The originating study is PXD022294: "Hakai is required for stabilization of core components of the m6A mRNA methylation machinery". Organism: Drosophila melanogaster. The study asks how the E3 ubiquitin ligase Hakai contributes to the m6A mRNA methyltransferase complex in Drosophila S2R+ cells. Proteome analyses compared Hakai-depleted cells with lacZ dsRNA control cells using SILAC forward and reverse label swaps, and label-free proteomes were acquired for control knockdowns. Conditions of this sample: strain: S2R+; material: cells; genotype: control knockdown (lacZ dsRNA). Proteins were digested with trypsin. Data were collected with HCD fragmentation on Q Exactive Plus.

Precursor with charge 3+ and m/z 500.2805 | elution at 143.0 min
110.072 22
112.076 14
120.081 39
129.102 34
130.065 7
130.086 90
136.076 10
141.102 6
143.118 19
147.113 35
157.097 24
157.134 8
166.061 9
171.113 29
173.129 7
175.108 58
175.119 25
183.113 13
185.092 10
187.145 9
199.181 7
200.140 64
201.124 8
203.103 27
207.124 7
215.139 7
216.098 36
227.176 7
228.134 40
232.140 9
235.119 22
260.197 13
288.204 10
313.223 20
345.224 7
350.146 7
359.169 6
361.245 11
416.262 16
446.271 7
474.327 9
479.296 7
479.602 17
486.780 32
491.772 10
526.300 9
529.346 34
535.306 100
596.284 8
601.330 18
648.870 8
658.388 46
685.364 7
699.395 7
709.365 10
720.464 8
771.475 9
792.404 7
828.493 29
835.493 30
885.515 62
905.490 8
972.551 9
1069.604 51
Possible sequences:
  TTNIPHDFVITIK (confidence 99%)
Modified residues: none; Molecular formula: C69H111N17O20; Cleavages seen: 10 of 12; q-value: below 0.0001; Neutral mass: 1497.820 Da
Assigned peaks:
110.072 22 imm. H
112.076 14 ?
120.081 39 imm. F
129.102 34 y1-H2O+
130.065 7 ?
130.086 90 y1-NH3+
136.076 10 ?
141.102 6 ?
143.118 19 ?
147.113 35 y1+
157.097 24 ?
157.134 8 ?
166.061 9 ?
171.113 29 ?
173.129 7 ?
175.108 58 a2+
175.119 25 ?
183.113 13 ?
185.092 10 b2-H2O+
187.145 9 internal IT-CO
199.181 7 ?
200.140 64 internal NI-CO
201.124 8 ?
203.103 27 b2+
207.124 7 internal PH-CO
215.139 7 internal IT
216.098 36 internal TN
227.176 7 ?
228.134 40 internal NI
232.140 9 ?
235.119 22 internal PH
260.197 13 y2+
288.204 10 ?
313.223 20 ?
345.224 7 ?
350.146 7 internal PHD
359.169 6 ?
361.245 11 y3+
416.262 16 ?
446.271 7 ?
474.327 9 y4+
479.296 7 ?
479.602 17 ?
486.780 32 y8++
491.772 10 ?
526.300 9 y9-H2O++
529.346 34 ?
535.306 100 y9++
596.284 8 internal PHDFV
601.330 18 ?
648.870 8 y11++
658.388 46 ?
685.364 7 ?
699.395 7 y12++
709.365 10 internal PHDFVI
720.464 8 y6+
771.475 9 ?
792.404 7 ?
828.493 29 ?
835.493 30 y7+
885.515 62 ?
905.490 8 ?
972.551 9 y8+
1069.604 51 y9+